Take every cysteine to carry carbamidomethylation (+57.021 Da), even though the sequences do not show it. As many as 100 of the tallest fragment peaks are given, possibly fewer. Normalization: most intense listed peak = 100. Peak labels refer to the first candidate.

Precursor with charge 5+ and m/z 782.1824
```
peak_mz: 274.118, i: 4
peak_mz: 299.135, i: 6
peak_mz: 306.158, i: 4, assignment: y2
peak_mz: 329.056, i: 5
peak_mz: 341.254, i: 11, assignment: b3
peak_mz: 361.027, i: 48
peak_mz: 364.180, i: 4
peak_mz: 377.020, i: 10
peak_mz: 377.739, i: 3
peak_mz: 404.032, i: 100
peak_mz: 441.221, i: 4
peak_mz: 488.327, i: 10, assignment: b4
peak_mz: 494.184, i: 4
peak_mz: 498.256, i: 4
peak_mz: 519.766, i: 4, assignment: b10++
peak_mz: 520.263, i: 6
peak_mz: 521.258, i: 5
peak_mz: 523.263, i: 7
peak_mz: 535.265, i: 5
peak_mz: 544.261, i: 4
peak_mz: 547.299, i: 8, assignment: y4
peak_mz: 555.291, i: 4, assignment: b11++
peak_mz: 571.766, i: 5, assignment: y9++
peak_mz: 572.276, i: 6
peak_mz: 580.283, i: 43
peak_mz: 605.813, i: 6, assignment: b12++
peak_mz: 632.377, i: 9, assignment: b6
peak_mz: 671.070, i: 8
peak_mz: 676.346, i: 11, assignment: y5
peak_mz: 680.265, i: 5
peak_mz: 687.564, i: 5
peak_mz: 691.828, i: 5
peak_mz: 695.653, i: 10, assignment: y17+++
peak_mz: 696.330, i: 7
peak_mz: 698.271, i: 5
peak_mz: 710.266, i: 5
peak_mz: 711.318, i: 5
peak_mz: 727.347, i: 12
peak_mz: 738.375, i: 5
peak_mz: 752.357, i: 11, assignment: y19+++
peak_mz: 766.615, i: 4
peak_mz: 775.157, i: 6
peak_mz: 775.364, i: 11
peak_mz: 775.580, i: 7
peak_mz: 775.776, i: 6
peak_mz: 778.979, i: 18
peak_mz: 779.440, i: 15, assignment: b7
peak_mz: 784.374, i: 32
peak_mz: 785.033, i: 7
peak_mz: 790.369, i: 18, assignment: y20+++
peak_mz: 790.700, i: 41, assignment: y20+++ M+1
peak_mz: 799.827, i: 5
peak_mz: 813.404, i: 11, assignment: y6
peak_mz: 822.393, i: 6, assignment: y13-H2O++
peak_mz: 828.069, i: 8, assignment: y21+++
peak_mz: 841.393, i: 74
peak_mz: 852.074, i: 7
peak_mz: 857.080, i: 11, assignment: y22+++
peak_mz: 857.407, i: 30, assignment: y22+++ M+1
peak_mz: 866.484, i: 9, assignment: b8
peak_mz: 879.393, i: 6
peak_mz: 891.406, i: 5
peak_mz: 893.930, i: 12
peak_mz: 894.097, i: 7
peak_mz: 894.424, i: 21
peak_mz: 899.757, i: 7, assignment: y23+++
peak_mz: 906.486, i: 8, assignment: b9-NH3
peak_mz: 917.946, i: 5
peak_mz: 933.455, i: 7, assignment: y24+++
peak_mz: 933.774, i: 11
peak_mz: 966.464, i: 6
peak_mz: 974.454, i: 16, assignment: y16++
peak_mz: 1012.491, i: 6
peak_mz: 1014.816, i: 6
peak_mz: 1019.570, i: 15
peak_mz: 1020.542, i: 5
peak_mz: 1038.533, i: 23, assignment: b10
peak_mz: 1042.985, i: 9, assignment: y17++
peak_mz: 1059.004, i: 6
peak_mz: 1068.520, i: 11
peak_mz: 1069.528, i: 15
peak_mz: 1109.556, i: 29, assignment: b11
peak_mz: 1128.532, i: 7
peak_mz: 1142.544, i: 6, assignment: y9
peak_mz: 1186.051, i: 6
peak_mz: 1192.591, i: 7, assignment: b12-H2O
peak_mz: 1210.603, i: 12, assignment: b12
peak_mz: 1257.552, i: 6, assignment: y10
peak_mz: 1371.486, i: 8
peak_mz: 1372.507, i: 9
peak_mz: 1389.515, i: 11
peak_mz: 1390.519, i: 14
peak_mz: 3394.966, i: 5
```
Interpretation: KLVFGSFSGDATQSLNGLHN[Deamidated]GNLKYDSNQHEQLMR 50%; else KLVFGSFSGDATQSLNGLHNGN[Deamidated]LKYDSNQHEQLMR 10%

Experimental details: The sample comes from Arabidopsis thaliana. The sample was digested using trypsin.